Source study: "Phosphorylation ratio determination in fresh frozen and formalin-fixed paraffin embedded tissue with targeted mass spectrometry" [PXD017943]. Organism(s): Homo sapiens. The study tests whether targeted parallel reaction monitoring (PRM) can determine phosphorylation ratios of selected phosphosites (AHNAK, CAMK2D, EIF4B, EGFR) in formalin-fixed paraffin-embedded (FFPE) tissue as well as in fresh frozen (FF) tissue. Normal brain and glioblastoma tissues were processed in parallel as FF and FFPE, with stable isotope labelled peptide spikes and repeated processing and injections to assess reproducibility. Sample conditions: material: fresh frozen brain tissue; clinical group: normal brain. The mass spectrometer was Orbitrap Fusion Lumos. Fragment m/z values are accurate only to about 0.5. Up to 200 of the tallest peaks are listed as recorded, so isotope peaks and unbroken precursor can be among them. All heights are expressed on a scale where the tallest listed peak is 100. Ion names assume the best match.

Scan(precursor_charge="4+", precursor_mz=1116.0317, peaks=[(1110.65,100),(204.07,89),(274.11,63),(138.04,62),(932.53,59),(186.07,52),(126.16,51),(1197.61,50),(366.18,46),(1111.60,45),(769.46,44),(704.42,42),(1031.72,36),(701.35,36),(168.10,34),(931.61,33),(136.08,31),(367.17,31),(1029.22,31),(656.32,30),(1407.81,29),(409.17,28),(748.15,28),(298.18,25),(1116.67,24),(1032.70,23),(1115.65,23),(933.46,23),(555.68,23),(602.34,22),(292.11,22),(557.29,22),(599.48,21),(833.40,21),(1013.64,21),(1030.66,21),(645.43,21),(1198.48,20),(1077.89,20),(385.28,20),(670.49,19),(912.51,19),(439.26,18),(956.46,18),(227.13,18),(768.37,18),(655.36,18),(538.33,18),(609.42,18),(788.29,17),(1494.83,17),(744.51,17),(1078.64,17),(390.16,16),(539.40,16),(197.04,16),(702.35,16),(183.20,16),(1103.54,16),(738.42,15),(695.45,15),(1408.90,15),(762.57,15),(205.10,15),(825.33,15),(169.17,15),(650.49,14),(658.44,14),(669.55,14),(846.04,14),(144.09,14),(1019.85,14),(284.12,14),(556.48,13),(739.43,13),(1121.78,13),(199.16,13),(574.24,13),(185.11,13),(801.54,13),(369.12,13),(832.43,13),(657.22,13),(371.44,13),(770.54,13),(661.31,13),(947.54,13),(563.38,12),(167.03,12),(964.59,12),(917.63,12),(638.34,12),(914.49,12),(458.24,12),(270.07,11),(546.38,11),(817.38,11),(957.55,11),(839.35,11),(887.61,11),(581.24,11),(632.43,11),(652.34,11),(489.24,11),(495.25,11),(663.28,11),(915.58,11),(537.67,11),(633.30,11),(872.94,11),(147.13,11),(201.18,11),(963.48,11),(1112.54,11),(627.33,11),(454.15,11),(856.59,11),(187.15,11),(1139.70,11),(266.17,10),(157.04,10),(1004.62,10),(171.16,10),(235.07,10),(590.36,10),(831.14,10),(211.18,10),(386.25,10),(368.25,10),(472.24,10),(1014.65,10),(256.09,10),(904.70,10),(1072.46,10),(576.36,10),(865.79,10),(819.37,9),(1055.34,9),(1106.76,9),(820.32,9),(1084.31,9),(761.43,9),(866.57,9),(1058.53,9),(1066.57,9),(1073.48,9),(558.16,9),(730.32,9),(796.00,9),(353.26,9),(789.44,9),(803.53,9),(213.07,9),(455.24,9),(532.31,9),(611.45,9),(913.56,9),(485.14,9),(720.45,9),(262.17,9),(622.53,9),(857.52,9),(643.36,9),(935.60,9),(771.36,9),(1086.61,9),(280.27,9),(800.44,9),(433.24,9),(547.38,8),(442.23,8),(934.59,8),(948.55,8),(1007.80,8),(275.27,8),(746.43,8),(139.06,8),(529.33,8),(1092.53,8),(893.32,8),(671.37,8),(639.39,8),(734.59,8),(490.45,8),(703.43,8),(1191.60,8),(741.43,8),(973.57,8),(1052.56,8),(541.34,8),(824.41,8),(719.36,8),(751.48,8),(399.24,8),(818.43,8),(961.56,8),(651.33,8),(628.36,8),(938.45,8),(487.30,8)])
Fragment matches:
147.13	y1
262.17	y2
409.17	y3
538.33	y4
609.42	y5
738.42	y6
825.33	y7
912.51	y8
1197.61	y11
1407.81	y13
704.42	y13 2+
1494.83	y14
1121.78	y21 2+
171.16	b2
371.44	b4
655.36	b7
931.61	b9
1030.66	b10
1029.22	y20-H3PO4 2+
1013.64	y9 or b10-NH3
1110.65	y10 or b21 2+
136.08	Y immonium
1198.48	y11 iso1
1408.90	y13 iso1
Likeliest peptide: AVVTGQVLYVPDPEYVSSVESSPSLS[Phospho]PVSPLSPTSSEAEFDK
Probability correct: 0.55
Other contenders: AVVTGQVLYVPDPEYVSSVESS[Phospho]PSLSPVSPLSPTSSEAEFDK (0.15); AVVTGQVLYVPDPEYVSSVESSPS[Phospho]LSPVSPLSPTSSEAEFDK (0.10)